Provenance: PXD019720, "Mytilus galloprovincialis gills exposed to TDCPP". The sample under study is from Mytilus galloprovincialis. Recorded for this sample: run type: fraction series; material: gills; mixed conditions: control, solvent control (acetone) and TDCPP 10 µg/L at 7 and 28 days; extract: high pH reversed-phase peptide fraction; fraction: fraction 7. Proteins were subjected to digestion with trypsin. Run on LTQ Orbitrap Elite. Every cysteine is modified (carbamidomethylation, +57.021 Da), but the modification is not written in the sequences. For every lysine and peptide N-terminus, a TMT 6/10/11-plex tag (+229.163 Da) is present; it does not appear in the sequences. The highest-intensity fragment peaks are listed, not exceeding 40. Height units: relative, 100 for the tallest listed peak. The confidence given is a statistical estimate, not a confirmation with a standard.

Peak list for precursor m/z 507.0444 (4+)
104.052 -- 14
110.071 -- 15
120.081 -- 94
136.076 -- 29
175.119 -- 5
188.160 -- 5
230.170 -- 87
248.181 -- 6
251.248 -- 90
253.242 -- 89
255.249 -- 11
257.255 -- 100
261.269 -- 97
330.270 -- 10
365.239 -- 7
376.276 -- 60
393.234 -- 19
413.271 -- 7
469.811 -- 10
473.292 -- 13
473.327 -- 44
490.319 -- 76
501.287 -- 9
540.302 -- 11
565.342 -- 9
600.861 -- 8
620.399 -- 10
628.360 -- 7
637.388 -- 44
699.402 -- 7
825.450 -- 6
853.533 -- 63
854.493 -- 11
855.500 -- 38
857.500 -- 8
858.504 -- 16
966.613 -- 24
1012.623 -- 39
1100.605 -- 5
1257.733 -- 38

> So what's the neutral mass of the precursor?
A neutral mass of 2024.148 Da follows from (m/z − 1.00728) × 4.

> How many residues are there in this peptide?
Peptide length = 11 residues.

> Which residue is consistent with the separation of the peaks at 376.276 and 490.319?
Measured gap 114.043 versus residue mass 114.043: a match to asparagine (N).

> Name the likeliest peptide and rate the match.
EKHIYAGMFNK
Posterior probability: 0.99

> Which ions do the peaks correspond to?
ion	m/z
immonium M	104.052
immonium H	110.071
immonium F	120.081
immonium Y	136.076
tag ion	230.170
y1	376.276
y2-NH3	473.292
y2	490.319
b5++	565.342
b6++	600.861
y3	637.388
y5	825.450
b3	853.533
b4	966.613
b7	1257.733

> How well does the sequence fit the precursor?
Expected m/z 507.0444; deviation 0.0 ppm.

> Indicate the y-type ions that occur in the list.
y1, y2, y3 and y5.

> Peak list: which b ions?
b3, b4, b5, b6 and b7.

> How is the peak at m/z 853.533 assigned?
m/z 853.533 represents b3, namely the first 3 residues (EKH), charge 1+.